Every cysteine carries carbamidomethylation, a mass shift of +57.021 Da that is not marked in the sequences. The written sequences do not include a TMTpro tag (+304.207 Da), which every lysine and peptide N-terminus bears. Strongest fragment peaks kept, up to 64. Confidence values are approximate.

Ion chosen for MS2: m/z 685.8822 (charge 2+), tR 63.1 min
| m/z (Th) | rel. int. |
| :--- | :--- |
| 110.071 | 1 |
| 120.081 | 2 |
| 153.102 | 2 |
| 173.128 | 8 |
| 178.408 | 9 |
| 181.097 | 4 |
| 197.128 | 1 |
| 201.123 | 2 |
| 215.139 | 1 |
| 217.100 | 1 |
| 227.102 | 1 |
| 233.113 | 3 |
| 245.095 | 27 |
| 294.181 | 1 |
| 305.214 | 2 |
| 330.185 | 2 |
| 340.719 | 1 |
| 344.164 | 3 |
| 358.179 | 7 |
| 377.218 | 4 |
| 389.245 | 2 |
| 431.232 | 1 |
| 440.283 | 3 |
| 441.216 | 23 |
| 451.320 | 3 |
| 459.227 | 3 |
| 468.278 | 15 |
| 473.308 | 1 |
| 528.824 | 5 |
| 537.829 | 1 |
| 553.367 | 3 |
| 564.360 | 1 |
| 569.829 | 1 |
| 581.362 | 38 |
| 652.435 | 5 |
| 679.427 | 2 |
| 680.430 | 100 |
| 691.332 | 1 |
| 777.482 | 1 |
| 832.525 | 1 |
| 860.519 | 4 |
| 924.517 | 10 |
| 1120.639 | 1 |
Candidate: YIVPM(+15.99)LTVD
Estimated probability: 99%
PTMs: oxidation on M5
Precursor mass error: +0.8 ppm
Matched intensity: 78%
Backbone bonds with an ion: 6 of 8
Taxon: Homo sapiens
Measured neutral mass: 1369.750 Da
Ion assignments:
233.11  y2 +VD
691.33  y6
468.28  b1 +Y
581.36  b2 +I
680.43  b3 +V
777.48  b4 +P
924.52  b5 +M(+15.99)
860.52  b5-CH4SO
1120.64  b7-H2O
440.28  a1
553.37  a2
652.44  a3
173.13  internal-TV-CO
197.13  internal-VP
201.12  internal-TV
215.14  internal-LT
217.10  internal-PM(+15.99)-CO
245.10  internal-PM(+15.99)
344.16  internal-VPM(+15.99)
358.18  internal-PM(+15.99)L
459.23  internal-PM(+15.99)LT
305.21  tag ion

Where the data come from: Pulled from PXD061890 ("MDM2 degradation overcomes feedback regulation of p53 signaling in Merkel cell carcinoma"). Sample from Homo sapiens. Protease used: trypsin. Acquired on Orbitrap Fusion Lumos with HCD.